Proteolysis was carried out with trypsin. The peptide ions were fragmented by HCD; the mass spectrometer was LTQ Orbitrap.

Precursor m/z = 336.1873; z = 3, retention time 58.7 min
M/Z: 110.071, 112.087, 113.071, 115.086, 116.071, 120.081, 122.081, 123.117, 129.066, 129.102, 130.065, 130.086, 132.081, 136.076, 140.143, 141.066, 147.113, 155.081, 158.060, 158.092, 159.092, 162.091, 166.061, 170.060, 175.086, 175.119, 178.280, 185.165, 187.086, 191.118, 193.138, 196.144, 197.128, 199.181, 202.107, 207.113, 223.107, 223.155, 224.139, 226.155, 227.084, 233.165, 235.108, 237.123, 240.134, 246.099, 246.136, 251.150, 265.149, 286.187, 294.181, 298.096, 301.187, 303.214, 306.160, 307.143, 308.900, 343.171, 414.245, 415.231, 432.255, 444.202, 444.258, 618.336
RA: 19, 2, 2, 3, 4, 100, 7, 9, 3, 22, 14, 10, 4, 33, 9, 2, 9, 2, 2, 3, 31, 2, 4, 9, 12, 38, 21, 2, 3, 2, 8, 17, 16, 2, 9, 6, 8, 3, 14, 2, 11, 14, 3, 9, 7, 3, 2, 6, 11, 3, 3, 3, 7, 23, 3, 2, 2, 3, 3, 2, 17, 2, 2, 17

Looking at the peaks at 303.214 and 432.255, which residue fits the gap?
The interval measures 129.041 and matches glutamate (E), residue mass 129.043.

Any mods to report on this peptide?
No modification to report.

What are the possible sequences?
QLFWEKR
ID confidence: 0.98
Lower-ranked matches: -

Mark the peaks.
175.119 is y1, 303.214 is y2, 432.255 is y3, 618.336 is y4, 158.092 is y1-NH3, 286.187 is y2-NH3, 414.245 is y3-H2O, 415.231 is y3-NH3, 224.139 is b2-H2O, 112.087 is Imm-R-NH3, 120.081 is Imm-F, 159.092 is Imm-W

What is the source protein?
Methyl-CpG-binding domain protein 2 (Mbd2, Q9Z2E1), residues 283 to 289.